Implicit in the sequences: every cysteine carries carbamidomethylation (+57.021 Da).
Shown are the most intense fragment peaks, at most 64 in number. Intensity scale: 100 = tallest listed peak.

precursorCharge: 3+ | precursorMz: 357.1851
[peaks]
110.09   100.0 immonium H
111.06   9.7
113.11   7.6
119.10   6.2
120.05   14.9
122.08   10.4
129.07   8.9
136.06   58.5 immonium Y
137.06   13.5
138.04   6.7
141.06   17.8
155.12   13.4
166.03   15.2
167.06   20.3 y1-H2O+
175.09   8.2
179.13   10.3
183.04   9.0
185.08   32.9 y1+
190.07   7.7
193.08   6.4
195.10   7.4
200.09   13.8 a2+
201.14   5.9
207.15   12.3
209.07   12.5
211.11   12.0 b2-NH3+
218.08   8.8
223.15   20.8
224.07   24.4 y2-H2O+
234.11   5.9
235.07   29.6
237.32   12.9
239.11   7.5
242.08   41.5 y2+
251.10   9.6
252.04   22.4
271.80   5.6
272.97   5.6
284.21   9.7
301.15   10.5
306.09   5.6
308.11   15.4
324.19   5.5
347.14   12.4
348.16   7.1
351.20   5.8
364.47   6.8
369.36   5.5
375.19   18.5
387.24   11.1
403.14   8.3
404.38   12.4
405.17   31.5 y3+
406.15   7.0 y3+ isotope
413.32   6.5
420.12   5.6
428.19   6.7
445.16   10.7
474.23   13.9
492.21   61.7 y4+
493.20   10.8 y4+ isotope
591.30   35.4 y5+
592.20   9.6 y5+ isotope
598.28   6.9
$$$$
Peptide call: NLNHVSYGR(+10.01) (high, 99%)
Molecular formula: C39[13C]6H70N12[15N]4O14
Intensity explained: 47%
Precursor neutral mass: 1068.533 Da

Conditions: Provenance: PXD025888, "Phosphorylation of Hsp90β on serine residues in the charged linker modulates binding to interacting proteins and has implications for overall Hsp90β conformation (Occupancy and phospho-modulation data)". The sample under study is from Homo sapiens. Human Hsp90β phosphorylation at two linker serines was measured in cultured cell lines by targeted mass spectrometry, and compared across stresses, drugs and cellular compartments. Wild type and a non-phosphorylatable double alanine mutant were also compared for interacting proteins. Instrument: Orbitrap Fusion. Fragment m/z values are accurate only to about 0.5.